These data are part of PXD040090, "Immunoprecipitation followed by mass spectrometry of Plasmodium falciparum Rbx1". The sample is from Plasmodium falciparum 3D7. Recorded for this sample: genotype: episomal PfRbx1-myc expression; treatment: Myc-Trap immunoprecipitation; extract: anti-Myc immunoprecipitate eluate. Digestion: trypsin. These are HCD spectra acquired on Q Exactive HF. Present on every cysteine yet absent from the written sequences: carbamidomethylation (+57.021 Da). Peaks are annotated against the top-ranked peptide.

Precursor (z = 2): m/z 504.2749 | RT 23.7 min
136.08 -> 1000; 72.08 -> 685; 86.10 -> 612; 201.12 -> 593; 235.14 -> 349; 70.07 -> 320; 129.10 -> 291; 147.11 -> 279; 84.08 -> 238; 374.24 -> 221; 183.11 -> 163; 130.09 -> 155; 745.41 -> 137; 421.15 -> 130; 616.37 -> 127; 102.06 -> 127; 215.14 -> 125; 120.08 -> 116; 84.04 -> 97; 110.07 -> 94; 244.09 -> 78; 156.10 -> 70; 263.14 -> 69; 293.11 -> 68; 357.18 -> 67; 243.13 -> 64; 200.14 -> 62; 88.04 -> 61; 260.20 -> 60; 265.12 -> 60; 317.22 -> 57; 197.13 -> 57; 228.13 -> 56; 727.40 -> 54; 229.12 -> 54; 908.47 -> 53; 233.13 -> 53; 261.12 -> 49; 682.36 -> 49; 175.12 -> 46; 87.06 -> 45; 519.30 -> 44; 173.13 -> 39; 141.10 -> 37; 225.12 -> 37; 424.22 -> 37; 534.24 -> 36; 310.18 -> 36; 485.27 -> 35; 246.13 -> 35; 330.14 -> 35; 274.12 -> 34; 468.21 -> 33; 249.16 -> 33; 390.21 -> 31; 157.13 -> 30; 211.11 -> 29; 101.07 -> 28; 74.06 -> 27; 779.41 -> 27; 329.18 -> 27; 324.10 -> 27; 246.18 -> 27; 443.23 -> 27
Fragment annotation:
147.11	y1 +K
260.20	y2 +L
317.22	y3 +G
374.24	y4 +G
616.37	y6 +LE
745.41	y7 +E
908.47	y8 +Y
263.14	b2 +VY
129.10	y1-H2O
130.09	y1-NH3
485.27	y5-H2O
727.40	y7-H2O
235.14	a2
215.14	internal EL-CO
225.12	internal EL-H2O
228.13	internal GGL
243.13	internal EL
244.09	internal EGG
265.12	internal YE-CO
293.11	internal YE
357.18	internal LEGG
72.08	imm. V
84.04	imm. E-H2O
84.08	imm. K-NH3
86.10	imm. L/I
102.06	imm. E
136.08	imm. Y
ID: VYELEGGLK (very high)
Elemental formula: C46H74N10O15 | Monoisotopic mass: 1006.5335 Da | Bond coverage: 7 of 8 | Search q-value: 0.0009 | Order not shown by the fragments: L4-E5